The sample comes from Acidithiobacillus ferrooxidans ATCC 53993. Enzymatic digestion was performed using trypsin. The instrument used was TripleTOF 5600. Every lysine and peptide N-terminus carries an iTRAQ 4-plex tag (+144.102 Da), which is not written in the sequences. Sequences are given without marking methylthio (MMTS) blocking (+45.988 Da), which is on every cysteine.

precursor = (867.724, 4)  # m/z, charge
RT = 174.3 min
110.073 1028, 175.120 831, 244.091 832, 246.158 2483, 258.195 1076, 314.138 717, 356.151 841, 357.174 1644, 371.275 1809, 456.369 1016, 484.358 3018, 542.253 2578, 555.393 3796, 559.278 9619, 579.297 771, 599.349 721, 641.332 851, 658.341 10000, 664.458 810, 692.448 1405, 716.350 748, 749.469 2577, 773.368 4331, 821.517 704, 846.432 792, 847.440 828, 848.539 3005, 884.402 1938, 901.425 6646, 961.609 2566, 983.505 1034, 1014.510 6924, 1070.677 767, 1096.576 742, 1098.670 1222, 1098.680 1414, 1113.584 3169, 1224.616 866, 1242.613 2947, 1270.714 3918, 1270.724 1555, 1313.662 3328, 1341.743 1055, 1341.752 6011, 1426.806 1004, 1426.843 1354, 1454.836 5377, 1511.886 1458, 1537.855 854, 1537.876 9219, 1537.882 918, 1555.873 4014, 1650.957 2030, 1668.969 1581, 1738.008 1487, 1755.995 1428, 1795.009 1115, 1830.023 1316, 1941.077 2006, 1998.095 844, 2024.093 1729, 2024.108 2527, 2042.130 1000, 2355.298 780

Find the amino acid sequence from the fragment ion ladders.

The precursor at m/z 867.724 with charge 4+ has a neutral mass of 3466.867 Da.

The y series is read from the C-terminus and starts from water plus a proton (19.018):
y1 175.120: +156.102 = R
y2 246.158: +71.038 = A
y(n) 559.278: +313.120 = residues not identified by this step
y(n) 658.341: +99.063 = V
y(n) 773.368: +115.027 = D
y(n) 901.425: +128.057 = Q
y(n) 1014.510: +113.085 = L/I
y(n) 1113.584: +99.074 = V
y(n) 1242.613: +129.029 = E
y(n) 1313.662: +71.049 = A
The gap from the last y ion to the whole peptide (MH+) is 2154.21, which corresponds to residues not identified by this step

We read the b series from the N-terminus, starting from a proton (1.007):
b1 258.195: +257.188 = L/I with the terminal +144.10
b2 371.275: +113.080 = L/I
b3 484.358: +113.083 = L/I
b4 555.393: +71.035 = A
b5 692.448: +137.055 = H
b6 749.469: +57.021 = G
b7 848.539: +99.070 = V
b8 961.609: +113.070 = L/I
b9 1098.680: +137.071 = H
b11 1270.724: +172.044 = a gap that may be D + G (this step gives no order)
b12 1341.752: +71.028 = A
b13 1454.836: +113.084 = L/I
b14 1555.873: +101.037 = T
b15 1668.969: +113.096 = L/I
b16 1755.995: +87.026 = S
b18 1941.077: +185.082 = a gap that may be A + N, or G + Q (this step gives no order)
b19 2042.130: +101.053 = T
b(n) 2355.298: +313.168 = residues not identified by this step

Joining the ladders at b 2042.130 and y 1313.662: 113.09 = L/I

Result: LLLAHGVLH{172.044}ALTLS{185.082}TLAEVLQDV{313.120}AR, incomplete where a mass is shown. L = Leu or Ile.

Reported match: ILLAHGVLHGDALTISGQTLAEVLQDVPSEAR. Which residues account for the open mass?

GD weighs 172.048, for the gap of 172.044.
GQ weighs 185.080, for the gap of 185.082.
PSE weighs 313.127, for the gap of 313.120.
Its calculated mass is 3466.891 Da, and the precursor gives 3466.867.

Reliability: very high, 99%
Labelled peaks: 110.07 Imm-H, 175.12 y_1, 244.09 int(QD), 246.16 y_2, 258.20 b_1, 357.17 int(LQD), 371.28 b_2, 456.37 a_3, 484.36 b_3, 542.25 y_5-NH3, 555.39 b_4, 559.28 y_5, 658.34 y_6, 664.46 a_5, 692.45 b_5, 749.47 b_6, 773.37 y_7, 848.54 b_7, 884.40 y_8-NH3, 901.43 y_8, 961.61 b_8, 1014.51 y_9, 1070.68 a_9, 1098.68 b_9, 1113.58 y_10, 1224.62 y_11-H2O, 1242.61 y_11, 1270.72 b_11, 1313.66 y_12, 1341.75 b_12, 1426.84 a_13, 1454.84 b_13, 1537.88 b_14-H2O, 1555.87 b_14, 1650.96 b_15-H2O, 1668.97 b_15, 1738.01 b_16-H2O, 1756.00 b_16, 1795.01 b_17-H2O, 1941.08 b_18, 2024.11 b_19-H2O, 2042.13 b_19, 2355.30 b_22